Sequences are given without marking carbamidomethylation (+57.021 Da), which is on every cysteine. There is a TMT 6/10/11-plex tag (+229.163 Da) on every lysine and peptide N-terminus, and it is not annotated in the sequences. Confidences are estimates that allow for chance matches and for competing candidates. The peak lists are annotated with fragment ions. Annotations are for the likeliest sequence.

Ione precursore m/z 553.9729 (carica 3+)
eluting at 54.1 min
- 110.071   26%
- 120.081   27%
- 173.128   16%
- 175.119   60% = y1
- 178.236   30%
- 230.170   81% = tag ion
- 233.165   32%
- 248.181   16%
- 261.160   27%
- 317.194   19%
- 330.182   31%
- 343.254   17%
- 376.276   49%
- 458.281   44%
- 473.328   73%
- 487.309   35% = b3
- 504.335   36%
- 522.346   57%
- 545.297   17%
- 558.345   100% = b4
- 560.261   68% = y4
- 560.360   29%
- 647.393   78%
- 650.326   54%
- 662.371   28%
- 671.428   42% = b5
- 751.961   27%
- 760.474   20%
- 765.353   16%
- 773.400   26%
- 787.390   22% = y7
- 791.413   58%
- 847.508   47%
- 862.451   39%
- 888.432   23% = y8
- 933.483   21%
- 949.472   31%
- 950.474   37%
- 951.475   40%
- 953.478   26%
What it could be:
* GTVAITTGGLPCQR, very strong, 99%
Molecular formula: C67[13C]4H123N20[15N]O22S | Calculated monoisotopic mass: 1658.8977 Da | Matched intensity: 28% | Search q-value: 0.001 | Organism: Felis catus | Neutral mass: 1658.897 Da | Order not fixed by the main ion series: G1-V3, G8-L10, P11-Q13

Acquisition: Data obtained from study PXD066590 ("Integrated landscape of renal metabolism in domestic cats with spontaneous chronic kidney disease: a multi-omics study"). Derived from Felis catus. The sample: material: kidney medulla. Protein cleavage by trypsin. The instrument was Orbitrap Fusion Lumos.